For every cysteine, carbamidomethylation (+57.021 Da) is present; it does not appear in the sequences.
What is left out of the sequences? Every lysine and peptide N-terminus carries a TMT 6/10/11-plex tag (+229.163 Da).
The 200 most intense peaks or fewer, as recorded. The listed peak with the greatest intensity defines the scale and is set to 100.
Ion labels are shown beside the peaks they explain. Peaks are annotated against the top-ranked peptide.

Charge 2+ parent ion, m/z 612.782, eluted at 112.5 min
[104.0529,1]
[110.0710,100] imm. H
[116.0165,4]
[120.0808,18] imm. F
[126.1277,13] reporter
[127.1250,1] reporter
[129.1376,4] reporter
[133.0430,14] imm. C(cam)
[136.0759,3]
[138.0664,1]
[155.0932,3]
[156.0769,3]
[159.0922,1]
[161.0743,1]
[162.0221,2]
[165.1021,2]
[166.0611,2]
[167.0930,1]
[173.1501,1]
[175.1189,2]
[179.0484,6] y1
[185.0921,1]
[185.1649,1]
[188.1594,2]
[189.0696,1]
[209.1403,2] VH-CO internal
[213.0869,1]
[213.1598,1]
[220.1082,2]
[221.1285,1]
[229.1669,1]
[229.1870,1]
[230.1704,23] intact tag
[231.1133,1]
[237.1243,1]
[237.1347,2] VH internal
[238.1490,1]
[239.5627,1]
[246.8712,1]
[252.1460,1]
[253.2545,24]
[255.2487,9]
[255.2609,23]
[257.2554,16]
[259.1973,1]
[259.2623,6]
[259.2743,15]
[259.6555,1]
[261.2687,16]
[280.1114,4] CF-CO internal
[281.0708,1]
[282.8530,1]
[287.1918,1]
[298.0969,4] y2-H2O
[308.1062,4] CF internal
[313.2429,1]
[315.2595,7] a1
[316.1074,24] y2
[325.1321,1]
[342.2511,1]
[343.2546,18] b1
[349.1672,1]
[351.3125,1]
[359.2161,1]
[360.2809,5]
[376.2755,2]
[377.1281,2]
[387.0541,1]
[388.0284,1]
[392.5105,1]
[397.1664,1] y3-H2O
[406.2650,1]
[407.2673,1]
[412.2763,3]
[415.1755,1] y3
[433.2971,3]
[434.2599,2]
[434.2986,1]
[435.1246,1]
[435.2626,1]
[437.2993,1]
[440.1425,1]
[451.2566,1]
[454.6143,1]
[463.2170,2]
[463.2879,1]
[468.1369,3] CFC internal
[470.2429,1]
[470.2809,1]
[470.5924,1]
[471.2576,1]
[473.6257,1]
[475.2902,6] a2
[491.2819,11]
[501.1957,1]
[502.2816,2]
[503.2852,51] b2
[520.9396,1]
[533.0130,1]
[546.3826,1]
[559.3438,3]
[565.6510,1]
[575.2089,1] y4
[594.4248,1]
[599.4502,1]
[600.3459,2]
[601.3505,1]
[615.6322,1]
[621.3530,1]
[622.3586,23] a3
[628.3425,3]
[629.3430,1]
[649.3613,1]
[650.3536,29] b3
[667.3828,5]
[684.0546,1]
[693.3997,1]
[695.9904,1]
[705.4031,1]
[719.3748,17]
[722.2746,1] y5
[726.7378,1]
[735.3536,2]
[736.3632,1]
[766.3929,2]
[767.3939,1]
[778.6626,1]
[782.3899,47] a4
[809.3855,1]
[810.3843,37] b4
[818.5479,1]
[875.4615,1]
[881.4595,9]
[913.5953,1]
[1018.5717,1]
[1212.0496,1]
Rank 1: LCFCVHC (prob. 95%)
Modifications: only the fixed ones
Theoretical neutral mass: 1223.5452 Da
Intensity explained: 63%
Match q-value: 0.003
Observed mass: 1223.549 Da
Cleavage: one end was not made by the enzyme

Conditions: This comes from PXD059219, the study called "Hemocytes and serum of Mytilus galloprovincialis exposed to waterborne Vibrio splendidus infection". The sample is from Mytilus galloprovincialis. Sample details: run type: fraction series; material: hemocytes; tmt mix: 5 control and 5 Vibrio splendidus infected pools; fraction: high pH fraction 6. The peptides result from digestion with trypsin. Measurements were performed with LTQ Orbitrap Elite as the instrument.